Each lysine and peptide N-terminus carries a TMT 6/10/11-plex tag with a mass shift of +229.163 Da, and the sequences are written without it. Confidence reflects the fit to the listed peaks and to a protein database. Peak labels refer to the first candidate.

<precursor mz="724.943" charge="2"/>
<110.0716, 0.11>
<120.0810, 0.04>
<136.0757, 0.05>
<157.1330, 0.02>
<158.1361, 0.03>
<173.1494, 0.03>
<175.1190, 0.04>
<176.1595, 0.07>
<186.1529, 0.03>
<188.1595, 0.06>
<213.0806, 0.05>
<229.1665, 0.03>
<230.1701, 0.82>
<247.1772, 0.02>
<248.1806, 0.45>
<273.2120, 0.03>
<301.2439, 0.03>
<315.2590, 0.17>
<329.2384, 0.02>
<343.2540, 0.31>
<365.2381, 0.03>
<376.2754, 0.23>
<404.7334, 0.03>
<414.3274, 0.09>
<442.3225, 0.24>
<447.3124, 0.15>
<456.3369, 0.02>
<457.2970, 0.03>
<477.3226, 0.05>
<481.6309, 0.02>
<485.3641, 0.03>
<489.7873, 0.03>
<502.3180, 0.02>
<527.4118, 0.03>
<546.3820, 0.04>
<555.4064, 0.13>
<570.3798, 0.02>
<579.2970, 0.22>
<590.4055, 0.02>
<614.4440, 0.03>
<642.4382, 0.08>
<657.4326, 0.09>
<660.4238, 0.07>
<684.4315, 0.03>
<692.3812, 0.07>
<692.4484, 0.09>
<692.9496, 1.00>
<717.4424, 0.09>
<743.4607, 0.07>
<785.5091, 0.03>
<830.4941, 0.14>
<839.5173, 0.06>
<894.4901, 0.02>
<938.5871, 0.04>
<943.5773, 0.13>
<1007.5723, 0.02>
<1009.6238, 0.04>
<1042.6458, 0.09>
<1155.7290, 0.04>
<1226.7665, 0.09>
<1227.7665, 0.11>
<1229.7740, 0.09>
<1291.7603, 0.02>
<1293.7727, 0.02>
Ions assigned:
mz,ion
376.2754,y(1)
447.3124,y(2)
546.3820,y(3)
660.4238,y(4)
894.4901,y(6)
1007.5723,y(7)
343.2540,b(1)
442.3225,b(2)
555.4064,b(3)
642.4382,b(4)
743.4607,y(5)-CH4SO
830.4941,y(6)-CH4SO
943.5773,y(7)-CH4SO
1042.6458,y(8)-CH4SO
839.5173,b(6)-CH4SO
938.5871,b(7)-CH4SO
1009.6238,b(8)-CH4SO
315.2590,a(1)
414.3274,a(2)
527.4118,a(3)
614.4440,a(4)
692.9496,precursor-CH4SO^2+
230.1701,intact tag
First choice: LVLSM(ox)NVAK
Conf.: 0.99
Modified residues: oxidation on M5 | Intensity explained: 62% | Bond coverage: 8 of 8 | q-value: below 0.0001 | Protein match: Nebulin (NEB, F6U1P4) | Residues: 2327-2335 | Residues whose order the peaks leave open: none

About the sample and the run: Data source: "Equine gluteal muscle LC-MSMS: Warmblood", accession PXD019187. The specimen is from Equus caballus. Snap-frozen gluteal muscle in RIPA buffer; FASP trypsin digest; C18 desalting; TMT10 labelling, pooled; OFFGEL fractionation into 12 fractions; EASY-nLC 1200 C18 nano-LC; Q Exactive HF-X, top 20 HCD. The sample: strain: Warmblood; material: gluteus medius muscle; mixed groups: myofibrillar myopathy and control horses in one TMT10 set; extract: RIPA buffer protein extract, tryptic peptides. The proteins underwent trypsin digestion.